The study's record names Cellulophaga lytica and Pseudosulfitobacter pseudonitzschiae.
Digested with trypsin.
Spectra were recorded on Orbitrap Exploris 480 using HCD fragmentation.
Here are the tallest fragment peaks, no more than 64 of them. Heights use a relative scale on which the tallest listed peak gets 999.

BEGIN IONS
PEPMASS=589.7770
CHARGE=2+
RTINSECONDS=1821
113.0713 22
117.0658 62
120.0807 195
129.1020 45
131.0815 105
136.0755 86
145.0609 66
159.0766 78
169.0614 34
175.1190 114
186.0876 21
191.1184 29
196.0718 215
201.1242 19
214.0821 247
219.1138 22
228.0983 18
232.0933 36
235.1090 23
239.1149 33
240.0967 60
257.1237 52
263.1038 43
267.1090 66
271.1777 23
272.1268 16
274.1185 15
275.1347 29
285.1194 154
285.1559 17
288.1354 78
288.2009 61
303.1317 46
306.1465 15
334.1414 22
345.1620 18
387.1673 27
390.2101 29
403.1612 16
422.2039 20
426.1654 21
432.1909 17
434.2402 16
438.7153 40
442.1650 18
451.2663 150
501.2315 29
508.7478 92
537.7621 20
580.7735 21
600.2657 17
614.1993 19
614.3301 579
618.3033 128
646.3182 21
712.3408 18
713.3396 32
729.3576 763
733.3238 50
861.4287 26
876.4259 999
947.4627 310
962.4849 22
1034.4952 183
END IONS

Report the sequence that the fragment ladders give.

A neutral mass of 1177.539 Da follows from the precursor at m/z 589.7770 with charge 2+.

y ladder from the C-terminus, baseline water + proton = 19.018:
y1 175.1190: +156.1012 = R
y2 288.2009: +113.0819 = L/I
y3 451.2663: +163.0654 = Y
y4 614.3301: +163.0638 = Y
y5 729.3576: +115.0275 = D
y6 876.4259: +147.0683 = F
y7 947.4627: +71.0368 = A
y8 1034.4952: +87.0325 = S
The gap from the last y ion to the whole peptide (MH+) is 144.05, which corresponds to a mass that would fit G + S

Reading the b ions from the N-terminus, with a proton (1.007) as the start:
b2 145.0609: +144.0536 = a mass that would fit G + S
b3 232.0933: +87.0324 = S
b4 303.1317: +71.0384 = A

From these steps alone: [gap 144.0536]SAFDYYLR. I and L are not distinguished.

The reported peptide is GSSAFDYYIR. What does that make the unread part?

Gap 144.0536 -> GS (144.053)
Peptide mass: 1177.540 Da (calculated).

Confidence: very high, 99%
Ion assignments: 876.4259 [y6]; 729.3576 [y5]; 614.3301 [y4]; 947.4627 [y7]; 214.0821 [b3-H2O]; 120.0807 [imm F]; 1034.4952 [y8]; 285.1194 [b4-H2O]; 451.2663 [y3]; 175.1190 [y1]; 131.0815 [internal SA-CO]; 508.7478 [y8-H2O++]; 136.0755 [imm Y]; 288.1354 [internal SAF-H2O]; 159.0766 [internal SA]; 145.0609 [b2]; 117.0658 [a2]; 288.2009 [y2]; 303.1317 [b4]; 263.1038 [internal FD]; 438.7153 [y6++]; 232.0933 [b3]; 275.1347 [a4]; 191.1184 [internal AF-CO]; 235.1090 [internal FD-CO]; 271.1777 [y2-NH3]; 219.1138 [internal AF]; 334.1414 [internal AFD]; 580.7735 [prec-H2O++]; 426.1654 [internal FDY]; 432.1909 [b5-H2O]; 434.2402 [y3-NH3]; 306.1465 [internal SAF]